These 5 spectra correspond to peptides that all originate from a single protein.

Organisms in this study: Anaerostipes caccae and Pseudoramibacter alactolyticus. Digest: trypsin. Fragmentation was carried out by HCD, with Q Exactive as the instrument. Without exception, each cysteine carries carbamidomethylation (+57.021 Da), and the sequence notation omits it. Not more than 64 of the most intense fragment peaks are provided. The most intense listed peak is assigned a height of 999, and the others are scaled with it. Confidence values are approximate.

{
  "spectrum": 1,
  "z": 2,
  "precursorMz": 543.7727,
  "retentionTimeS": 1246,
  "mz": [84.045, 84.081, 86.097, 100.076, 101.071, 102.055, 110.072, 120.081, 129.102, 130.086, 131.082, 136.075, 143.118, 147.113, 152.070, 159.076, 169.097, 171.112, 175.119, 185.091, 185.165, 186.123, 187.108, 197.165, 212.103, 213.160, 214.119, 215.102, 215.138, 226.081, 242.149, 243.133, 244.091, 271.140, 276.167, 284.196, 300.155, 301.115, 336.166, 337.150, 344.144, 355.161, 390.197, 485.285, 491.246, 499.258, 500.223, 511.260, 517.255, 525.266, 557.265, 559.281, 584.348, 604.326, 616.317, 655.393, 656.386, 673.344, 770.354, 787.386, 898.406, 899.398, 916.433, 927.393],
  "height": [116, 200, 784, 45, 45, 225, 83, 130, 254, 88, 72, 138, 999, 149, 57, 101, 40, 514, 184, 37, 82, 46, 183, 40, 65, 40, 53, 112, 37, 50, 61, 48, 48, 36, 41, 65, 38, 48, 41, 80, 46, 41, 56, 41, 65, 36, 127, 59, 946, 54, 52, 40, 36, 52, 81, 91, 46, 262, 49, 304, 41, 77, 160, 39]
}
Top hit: GLENGVPNMR (firm)
Fragment matches: [(175.119, "y1"), (517.255, "y4"), (616.317, "y5"), (673.344, "y6"), (787.386, "y7"), (916.433, "y8"), (171.112, "b2"), (300.155, "b3"), (500.223, "y4-17"), (770.354, "y7-17"), (899.398, "y8-17"), (143.118, "a2"), (212.103, "internal-PN"), (215.138, "internal-LE-28"), (226.081, "internal-EN-18"), (243.133, "internal-LE"), (244.091, "internal-EN"), (271.140, "internal-NGV"), (301.115, "internal-ENG"), (84.045, "Imm-E-18"), (86.097, "Imm-L/I"), (102.055, "Imm-E")]

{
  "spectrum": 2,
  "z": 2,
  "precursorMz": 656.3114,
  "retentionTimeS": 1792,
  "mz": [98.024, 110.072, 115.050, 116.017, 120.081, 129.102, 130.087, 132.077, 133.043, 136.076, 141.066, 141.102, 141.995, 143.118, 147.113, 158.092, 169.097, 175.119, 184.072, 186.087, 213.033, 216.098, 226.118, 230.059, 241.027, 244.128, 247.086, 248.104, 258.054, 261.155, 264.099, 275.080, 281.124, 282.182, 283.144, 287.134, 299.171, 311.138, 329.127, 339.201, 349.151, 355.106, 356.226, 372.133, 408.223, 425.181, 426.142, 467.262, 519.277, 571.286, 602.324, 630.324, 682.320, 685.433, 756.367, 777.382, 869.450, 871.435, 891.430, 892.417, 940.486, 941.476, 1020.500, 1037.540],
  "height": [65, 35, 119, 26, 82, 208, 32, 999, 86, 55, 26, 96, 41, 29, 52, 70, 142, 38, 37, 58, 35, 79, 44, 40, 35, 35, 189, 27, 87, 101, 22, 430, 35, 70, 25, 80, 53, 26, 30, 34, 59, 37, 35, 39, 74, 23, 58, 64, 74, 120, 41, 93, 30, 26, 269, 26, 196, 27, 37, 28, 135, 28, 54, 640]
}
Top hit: NCPALGQYFNK (firm)
Fragment matches: [(147.113, "y1"), (261.155, "y2"), (408.223, "y3"), (571.286, "y4"), (756.367, "y6"), (869.450, "y7"), (940.486, "y8"), (1037.540, "y9"), (519.277, "y9^2+"), (275.080, "b2"), (372.133, "b3"), (129.102, "y1-18"), (130.087, "y1-17"), (244.128, "y2-17"), (682.320, "y5-17"), (258.054, "b2-17"), (355.106, "b3-17"), (426.142, "b4-17"), (247.086, "a2"), (141.102, "internal-PA-28"), (158.092, "internal-GQ-28"), (169.097, "internal-PA"), (186.087, "internal-GQ"), (282.182, "internal-PAL"), (283.144, "internal-YF-28"), (299.171, "internal-LGQ"), (311.138, "internal-YF"), (329.127, "internal-CPA"), (339.201, "internal-PALG"), (349.151, "internal-GQY"), (425.181, "internal-YFN"), (467.262, "internal-PALGQ"), (630.324, "internal-PALGQY"), (120.081, "Imm-F"), (133.043, "Imm-C(cam)"), (136.076, "Imm-Y")]

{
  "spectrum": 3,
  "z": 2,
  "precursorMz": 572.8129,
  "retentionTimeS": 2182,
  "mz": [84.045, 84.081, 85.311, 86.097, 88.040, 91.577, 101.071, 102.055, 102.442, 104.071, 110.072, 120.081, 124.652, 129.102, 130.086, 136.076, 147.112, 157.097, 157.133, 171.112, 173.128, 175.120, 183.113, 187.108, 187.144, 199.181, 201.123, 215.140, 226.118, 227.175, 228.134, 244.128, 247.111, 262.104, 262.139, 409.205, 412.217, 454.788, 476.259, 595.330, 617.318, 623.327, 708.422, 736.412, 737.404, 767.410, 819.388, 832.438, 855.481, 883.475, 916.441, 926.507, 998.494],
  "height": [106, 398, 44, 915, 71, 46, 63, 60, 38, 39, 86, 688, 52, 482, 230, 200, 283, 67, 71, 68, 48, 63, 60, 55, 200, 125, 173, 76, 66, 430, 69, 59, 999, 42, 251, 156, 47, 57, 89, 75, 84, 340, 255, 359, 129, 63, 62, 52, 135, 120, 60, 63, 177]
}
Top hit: RGVYFIFDK (firm)
Fragment matches: [(147.112, "y1"), (262.139, "y2"), (409.205, "y3"), (476.259, "b4"), (623.327, "b5"), (736.412, "b6"), (883.475, "b7"), (998.494, "b8"), (129.102, "y1-18"), (130.086, "y1-17"), (244.128, "y2-18"), (595.330, "a5"), (855.481, "a7"), (157.097, "internal-GV"), (84.081, "Imm-K-17"), (86.097, "Imm-L/I"), (88.040, "Imm-D"), (120.081, "Imm-F"), (136.076, "Imm-Y")]

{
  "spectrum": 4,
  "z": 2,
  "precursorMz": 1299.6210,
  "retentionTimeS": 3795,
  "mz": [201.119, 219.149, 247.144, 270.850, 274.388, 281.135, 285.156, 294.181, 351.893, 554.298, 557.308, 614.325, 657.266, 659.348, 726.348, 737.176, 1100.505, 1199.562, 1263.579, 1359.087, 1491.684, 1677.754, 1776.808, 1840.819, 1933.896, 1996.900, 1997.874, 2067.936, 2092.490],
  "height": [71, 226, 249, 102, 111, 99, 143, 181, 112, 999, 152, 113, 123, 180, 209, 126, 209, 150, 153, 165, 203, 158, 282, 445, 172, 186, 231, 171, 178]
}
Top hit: FVVNAAGVYADDIYNM[+15.9949]IGDPYFK (firm)
Fragment matches: [(294.181, "y2"), (554.298, "y4"), (726.348, "y6"), (1100.505, "y9"), (1263.579, "y10"), (1491.684, "y12"), (1677.754, "y14"), (1840.819, "y15"), (1996.900, "y17"), (2067.936, "y18"), (247.144, "b2"), (659.348, "b7"), (1776.808, "y15-64"), (219.149, "a2"), (285.156, "internal-VNA")]

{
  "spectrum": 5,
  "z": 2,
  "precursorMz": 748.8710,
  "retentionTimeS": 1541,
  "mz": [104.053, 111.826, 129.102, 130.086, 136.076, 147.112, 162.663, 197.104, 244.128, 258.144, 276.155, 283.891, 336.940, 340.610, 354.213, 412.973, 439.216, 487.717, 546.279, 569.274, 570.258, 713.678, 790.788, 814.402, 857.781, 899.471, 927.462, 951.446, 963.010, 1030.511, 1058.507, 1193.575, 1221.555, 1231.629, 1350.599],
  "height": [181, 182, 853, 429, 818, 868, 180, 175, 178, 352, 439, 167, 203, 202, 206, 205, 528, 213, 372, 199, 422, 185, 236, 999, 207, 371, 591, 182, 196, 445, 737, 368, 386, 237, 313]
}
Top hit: GRFNAPGNIMYEK (firm)
Fragment matches: [(147.112, "y1"), (276.155, "y2"), (439.216, "y3"), (570.258, "y4"), (951.446, "y8"), (546.279, "b5"), (814.402, "b8"), (927.462, "b9"), (1058.507, "b10"), (1350.599, "b12"), (129.102, "y1-18"), (130.086, "y1-17"), (258.144, "y2-18"), (197.104, "b2-17"), (104.053, "Imm-M"), (136.076, "Imm-Y")]

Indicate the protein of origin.
FAD dependent oxidoreductase (HMP0721_2298, E6MJW3, Pseudoramibacter alactolyticus).

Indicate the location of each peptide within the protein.
GRFNAPGNIMYEK (82-94), GLENGVPNMR (128-137), FVVNAAGVYADDIYNMIGDPYFK (217-239), RGVYFIFDK (244-252), NCPALGQYFNK (314-324).

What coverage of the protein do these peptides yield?
66 of 514 residues (13%).